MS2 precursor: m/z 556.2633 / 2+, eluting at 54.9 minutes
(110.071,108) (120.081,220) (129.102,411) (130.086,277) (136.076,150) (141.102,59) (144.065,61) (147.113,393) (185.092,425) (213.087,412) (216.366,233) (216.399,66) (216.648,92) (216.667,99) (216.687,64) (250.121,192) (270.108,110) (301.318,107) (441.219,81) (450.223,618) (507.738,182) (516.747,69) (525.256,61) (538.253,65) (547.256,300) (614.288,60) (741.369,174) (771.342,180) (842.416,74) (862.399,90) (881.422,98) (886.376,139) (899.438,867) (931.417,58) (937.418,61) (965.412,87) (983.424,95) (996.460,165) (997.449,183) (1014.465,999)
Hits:
- PDGTSRFTCK [0.99]
Mods: none
Chemical formula: C46H74N14O16S
Precursor error: -0.7 ppm
Intensity explained: 77%
From protein: Alcohol dehydrogenase class-3 (Adh5, P28474)
Observed mass: 1110.512 Da
Order not fixed by the main ion series: S5-R6, F7-T8
Fragment matches:
ion	m/z
immonium F	120.081
y1-H2O	129.102
y1-NH3	130.086
y1	147.113
a2	185.092
b2	213.087
y2	250.121
b3	270.108
y8-H2O++	441.219
y8++	450.223
y9++	507.738
precursor-H2O++	547.256
b6	614.288
y6	741.369
y7	842.416
b8	862.399
y8-H2O	881.422
y8	899.438
a9	937.418
b9	965.412
y9-H2O	996.460
y9	1014.465

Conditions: Taxonomy: Mus musculus. Experimental condition: strain: C57BL/10J; extract: SDS lysate, MED FASP LysC and trypsin digest. Protease for the digest: trypsin. Instrument = Q Exactive HF; fragmentation = HCD.